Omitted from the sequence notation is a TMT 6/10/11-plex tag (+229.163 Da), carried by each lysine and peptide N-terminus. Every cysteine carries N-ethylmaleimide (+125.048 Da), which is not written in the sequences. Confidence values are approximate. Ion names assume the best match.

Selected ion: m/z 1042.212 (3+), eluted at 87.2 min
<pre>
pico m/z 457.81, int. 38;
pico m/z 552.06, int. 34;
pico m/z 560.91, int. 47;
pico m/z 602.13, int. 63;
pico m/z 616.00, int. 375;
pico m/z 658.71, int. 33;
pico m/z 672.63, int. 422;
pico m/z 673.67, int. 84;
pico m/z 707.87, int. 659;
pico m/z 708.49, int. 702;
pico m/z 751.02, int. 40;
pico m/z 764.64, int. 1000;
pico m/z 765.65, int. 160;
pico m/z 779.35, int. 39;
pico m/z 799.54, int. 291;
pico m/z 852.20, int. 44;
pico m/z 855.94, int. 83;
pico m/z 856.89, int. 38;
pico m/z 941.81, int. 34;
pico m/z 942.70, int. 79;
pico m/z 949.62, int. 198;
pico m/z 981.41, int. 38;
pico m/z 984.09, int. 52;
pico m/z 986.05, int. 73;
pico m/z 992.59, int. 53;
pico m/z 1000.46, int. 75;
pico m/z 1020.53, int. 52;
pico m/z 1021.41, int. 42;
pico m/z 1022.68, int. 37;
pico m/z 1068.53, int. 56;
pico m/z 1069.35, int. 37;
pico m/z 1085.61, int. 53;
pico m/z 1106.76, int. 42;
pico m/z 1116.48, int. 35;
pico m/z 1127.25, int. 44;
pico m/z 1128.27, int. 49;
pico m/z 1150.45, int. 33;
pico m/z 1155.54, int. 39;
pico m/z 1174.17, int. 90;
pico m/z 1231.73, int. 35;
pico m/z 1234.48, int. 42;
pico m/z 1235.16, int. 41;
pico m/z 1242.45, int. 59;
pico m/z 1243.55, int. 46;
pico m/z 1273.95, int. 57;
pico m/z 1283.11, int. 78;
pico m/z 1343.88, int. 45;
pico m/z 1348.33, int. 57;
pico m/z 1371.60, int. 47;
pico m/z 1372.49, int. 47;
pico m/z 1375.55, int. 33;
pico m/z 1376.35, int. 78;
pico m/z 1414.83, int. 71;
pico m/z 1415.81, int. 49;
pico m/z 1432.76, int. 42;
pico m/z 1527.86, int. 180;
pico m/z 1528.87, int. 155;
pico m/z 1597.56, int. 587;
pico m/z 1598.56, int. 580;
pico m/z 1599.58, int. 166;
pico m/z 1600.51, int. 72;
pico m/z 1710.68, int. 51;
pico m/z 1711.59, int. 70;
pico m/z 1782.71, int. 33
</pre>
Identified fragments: 779.35 = y6, 981.41 = y8, 1155.54 = y10, 1242.45 = y11, 1371.60 = y12, 751.02 = y13 2+, 1597.56 = y14, 799.54 = y14 2+, 1710.68 = y15, 855.94 = y15 2+, 457.81 = b4 2+, 616.00 = b7 2+, 1343.88 = b8, 672.63 = b8 2+, 1414.83 = b9, 707.87 = b9 2+, 1527.86 = b10, 764.64 = b10 2+, 1375.55 = b21 2+, 1085.61 = b6-NH3, 1243.55 = y11 13C, 1372.49 = y12 13C, 1415.81 = b9 13C, 1528.87 = b10 13C, 1598.56 = y14 13C
Peptide: KVVEGMQLALPEESSSSDSMWLSR, 99%
Chemical formula: C129[13C]8H224N32[15N]2O44S2
Calculated monoisotopic mass: 3123.5986 Da
Cleavages seen: 12 of 23
Taxon: Mus musculus
Residues whose order the peaks leave open: K1-E4, G5-Q7, S17-D18, S19-W21, L22-R24

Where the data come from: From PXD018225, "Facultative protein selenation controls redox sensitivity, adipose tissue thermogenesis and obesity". The sample comes from Mus musculus. Enzymatic digestion was performed using trypsin. Instrument: LTQ Orbitrap Velos, CID. MS2 resolution: low (0.5 m/z tolerance).